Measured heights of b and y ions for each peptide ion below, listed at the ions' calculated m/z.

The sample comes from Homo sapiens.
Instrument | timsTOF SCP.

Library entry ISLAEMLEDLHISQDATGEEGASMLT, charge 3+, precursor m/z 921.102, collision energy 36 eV
(1265.078 60.3) "b_24++"
(1199.558 100.0) "b_23++"
(1181.499 34.4) "y_12"
(1120.523 49.6) "b_21++"
(887.454 57.3) "b_8"
(758.412 52.7) "b_7"
(708.323 19.8) "y_7"
(683.358 54.2) "b_12++"
(645.328 62.6) "b_6"
(579.281 71.0) "y_6"
(514.287 60.3) "b_5"
(451.222 75.6) "y_4"
(364.190 79.4) "y_3"

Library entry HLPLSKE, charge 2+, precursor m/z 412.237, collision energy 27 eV
(686.408 55.6) "y_6"
(573.324 100.0) "y_5"
(548.319 77.5) "b_5"
(476.271 60.9) "y_4"
(461.287 94.0) "b_4"
(363.187 92.0) "y_3"
(276.155 94.7) "y_2"
(251.150 66.2) "b_2"

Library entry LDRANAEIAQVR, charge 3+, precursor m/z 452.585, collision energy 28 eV
(883.463 17.3) "b_8"
(770.379 47.9) "b_7"
(715.410 25.0) "y_6"
(641.337 59.7) "b_6"
(621.831 35.7) "y_11++"
(591.317 37.7) "b_11++"
(586.367 59.2) "y_5"
(570.299 100.0) "b_5"
(564.318 65.3) "y_10++"
(473.283 82.7) "y_4"
(456.257 61.7) "b_4"
(402.246 35.2) "y_3"
(385.219 47.9) "b_3"

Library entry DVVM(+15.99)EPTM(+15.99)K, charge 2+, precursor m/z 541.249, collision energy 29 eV
(867.395 61.9) "y_7"
(768.327 47.0) "y_6"
(621.291 100.0) "y_5"
(590.249 27.0) "b_5"
(492.249 58.6) "y_4"
(461.206 45.1) "b_4"
(395.196 33.0) "y_3"
(314.171 44.7) "b_3"
(294.148 43.7) "y_2"
(215.103 47.4) "b_2"

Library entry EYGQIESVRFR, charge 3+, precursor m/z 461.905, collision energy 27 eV
(793.432 30.6) "y_6"
(664.389 39.7) "y_5"
(627.833 27.8) "y_10++"
(546.301 100.0) "y_9++"
(517.791 44.8) "y_8++"
(478.288 19.4) "y_3"
(453.761 47.2) "y_7++"
(397.219 46.0) "y_6++"
(332.698 39.7) "y_5++"
(322.187 52.4) "y_2"